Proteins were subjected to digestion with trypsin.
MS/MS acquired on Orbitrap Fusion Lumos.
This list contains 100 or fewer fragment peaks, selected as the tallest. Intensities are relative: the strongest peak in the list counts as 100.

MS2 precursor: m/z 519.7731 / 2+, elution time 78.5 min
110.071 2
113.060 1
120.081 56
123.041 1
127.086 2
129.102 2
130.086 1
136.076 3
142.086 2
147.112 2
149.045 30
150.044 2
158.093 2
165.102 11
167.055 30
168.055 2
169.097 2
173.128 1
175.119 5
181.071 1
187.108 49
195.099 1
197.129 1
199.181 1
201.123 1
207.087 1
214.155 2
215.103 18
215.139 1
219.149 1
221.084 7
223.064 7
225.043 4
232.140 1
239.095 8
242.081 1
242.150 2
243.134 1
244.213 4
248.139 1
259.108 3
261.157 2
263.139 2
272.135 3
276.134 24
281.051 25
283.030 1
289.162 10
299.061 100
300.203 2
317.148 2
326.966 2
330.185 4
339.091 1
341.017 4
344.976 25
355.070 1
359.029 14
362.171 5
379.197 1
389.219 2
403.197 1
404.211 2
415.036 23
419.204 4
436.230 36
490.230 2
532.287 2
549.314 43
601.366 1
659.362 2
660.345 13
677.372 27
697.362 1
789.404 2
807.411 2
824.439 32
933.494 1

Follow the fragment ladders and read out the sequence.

Given a precursor m/z of 519.7731 and a charge of 2+, the neutral mass equals 1037.532 Da.

y-ion ladder, read starting at the C-terminus, from H2O plus a proton (19.018):
y1 175.119: +156.101 = R
y2 232.140: +57.021 = G
y3 289.162: +57.022 = G
y4 436.230: +147.068 = F
y5 549.314: +113.084 = L/I
y6 677.372: +128.058 = Q
y7 824.439: +147.067 = F
Step from the final y ion to the whole peptide (MH+): 214.10 = a gap, perhaps D + V

b series read N-terminus first; origin at a proton (1.007):
b2 215.103: +214.096 = a gap, perhaps D + V
b3 362.171: +147.068 = F
b4 490.230: +128.059 = Q
b 807.411: +317.181 = a gap, left open
Remainder from the last b ion to MH+ minus water: 213.12 = a gap, perhaps G + R, or N + V

From these steps alone: <gap 214.096>FQLFGGR. L is written for L/I.

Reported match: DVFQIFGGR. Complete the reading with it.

214.096: DV, 214.095 by calculation
Calculated mass 1037.529 Da; observed 1037.532 Da.

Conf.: 0.99
Fragment annotation: 120.081 [immonium F], 158.093 [y1-NH3], 175.119 [y1], 187.108 [a2], 214.155 [int QI-CO], 215.103 [b2], 232.140 [y2], 242.150 [int QI], 248.139 [int FQ-CO], 261.157 [int IF], 272.135 [y3-NH3], 276.134 [int FQ], 289.162 [y3], 362.171 [b3], 389.219 [int FQI], 404.211 [y7-NH3^2+], 419.204 [y4-NH3], 436.230 [y4], 490.230 [b4], 532.287 [y5-NH3], 549.314 [y5], 660.345 [y6-NH3], 677.372 [y6], 807.411 [b7], 824.439 [y7]